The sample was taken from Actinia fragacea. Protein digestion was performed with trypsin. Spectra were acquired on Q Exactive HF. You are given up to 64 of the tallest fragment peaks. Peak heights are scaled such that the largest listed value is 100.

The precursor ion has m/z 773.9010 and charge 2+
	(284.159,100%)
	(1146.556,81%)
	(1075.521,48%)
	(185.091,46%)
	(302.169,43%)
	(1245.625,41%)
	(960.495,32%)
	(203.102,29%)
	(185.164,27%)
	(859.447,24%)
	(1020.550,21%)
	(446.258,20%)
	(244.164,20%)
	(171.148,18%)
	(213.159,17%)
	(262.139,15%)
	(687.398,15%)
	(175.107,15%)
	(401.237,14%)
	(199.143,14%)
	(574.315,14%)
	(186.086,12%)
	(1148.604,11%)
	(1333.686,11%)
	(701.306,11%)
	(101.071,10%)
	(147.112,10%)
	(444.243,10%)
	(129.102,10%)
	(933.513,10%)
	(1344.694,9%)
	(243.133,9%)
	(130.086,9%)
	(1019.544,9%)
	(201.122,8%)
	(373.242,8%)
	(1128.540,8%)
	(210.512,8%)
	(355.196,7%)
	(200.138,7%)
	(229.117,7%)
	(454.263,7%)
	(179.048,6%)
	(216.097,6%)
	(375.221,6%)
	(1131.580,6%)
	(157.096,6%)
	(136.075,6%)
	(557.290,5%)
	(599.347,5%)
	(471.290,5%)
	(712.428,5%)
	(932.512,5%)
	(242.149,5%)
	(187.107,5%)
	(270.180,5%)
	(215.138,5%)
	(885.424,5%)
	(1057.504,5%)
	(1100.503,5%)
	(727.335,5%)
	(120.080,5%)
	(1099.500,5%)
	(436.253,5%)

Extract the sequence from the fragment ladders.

Precursor record: m/z 773.9010 | charge 2+ | neutral mass 1545.787 Da.

y ladder, starting at 19.018 for water plus a proton, read from the C-terminus:
y1 147.112: +128.094 = K
y2 262.139: +115.027 = D
y3 375.221: +113.082 = L/I
y4 446.258: +71.037 = A
y5 574.315: +128.057 = Q
y6 687.398: +113.083 = L/I
y8 859.447: +172.049 = a gap, perhaps D + G
y9 960.495: +101.048 = T
y10 1075.521: +115.026 = D
y11 1146.556: +71.035 = A
y12 1245.625: +99.069 = V
y13 1344.694: +99.069 = V
The gap from the last y ion to the whole peptide (MH+) is 202.10, which corresponds to perhaps T + T

b ions: N-terminus first, starting mass one proton (1.007):
b2 203.102: +202.095 = a gap, perhaps A + M, or T + T
b3 302.169: +99.067 = V
b4 401.237: +99.068 = V

Sequence with mass gaps: <202.095>VVADT<172.049>LQALDK. Leu and Ile weigh the same, so both are written L.

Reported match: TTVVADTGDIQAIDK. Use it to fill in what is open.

The gap of 202.095 is TT, calculated 202.095.
The gap of 172.049 is GD, calculated 172.048.
Whole peptide: calculated 1545.789 Da, measured 1545.787.

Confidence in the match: confident, 99%
Fragment assignments:
ion	m/z
b3-H2O	284.159
y11	1146.556
y10	1075.521
b2-H2O	185.091
b3	302.169
y12	1245.625
y9	960.495
b2	203.102
y8	859.447
y4	446.258
internal VV-CO	171.148
y2	262.139
y6	687.398
a2	175.107
b4	401.237
internal VV	199.143
y5	574.315
Q immonium	101.071
y1	147.112
y1-H2O	129.102
y13	1344.694
y1-NH3	130.086
internal TV	201.122
a4	373.242
y11-H2O	1128.540
internal DI	229.117
b5-H2O	454.263
y3	375.221
y5-NH3	557.290
internal IQ	242.149
internal VVA	270.180
y10-H2O	1057.504